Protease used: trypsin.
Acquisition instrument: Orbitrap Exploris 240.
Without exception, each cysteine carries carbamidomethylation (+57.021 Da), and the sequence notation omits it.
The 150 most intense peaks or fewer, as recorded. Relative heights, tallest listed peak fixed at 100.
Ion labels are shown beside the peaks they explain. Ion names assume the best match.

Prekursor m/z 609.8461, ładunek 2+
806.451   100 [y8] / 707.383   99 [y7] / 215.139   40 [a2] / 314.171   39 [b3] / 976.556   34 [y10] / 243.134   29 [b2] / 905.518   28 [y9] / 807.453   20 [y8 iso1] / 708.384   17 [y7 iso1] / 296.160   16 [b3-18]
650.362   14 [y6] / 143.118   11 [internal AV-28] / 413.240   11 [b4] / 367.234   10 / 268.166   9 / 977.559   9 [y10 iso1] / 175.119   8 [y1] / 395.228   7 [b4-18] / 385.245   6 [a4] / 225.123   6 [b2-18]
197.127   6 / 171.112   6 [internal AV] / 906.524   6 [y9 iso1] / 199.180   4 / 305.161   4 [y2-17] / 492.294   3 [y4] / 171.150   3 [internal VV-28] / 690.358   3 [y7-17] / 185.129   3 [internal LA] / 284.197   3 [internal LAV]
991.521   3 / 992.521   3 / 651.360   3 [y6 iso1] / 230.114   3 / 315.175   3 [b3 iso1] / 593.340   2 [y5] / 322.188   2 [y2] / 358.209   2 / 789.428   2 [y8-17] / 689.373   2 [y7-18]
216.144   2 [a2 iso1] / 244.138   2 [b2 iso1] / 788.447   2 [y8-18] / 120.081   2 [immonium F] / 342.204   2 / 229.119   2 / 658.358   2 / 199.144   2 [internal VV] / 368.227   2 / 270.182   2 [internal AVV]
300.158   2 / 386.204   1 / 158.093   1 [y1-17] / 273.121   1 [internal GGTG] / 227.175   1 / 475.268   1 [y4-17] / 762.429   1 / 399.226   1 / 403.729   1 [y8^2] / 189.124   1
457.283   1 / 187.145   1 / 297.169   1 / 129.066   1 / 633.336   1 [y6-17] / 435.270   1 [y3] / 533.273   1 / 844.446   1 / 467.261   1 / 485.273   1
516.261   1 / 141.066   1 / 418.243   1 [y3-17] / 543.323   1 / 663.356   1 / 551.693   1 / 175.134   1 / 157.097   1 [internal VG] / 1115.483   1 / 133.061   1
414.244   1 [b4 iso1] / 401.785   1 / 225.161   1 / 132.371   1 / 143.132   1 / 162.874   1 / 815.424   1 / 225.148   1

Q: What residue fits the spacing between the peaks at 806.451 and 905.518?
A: Measured gap 99.067 versus residue mass 99.068: a match to valine (V).

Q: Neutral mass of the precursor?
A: First m/z − 1.00728, then × 2: 1217.678 Da.

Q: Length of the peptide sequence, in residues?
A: Length: 12 residues.

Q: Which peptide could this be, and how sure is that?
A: ELAVVGGTGIFR
Probability correct: 99%
Alternatives: none close

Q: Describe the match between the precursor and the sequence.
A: By calculation the m/z is 609.8457, which means an error of +0.7 ppm.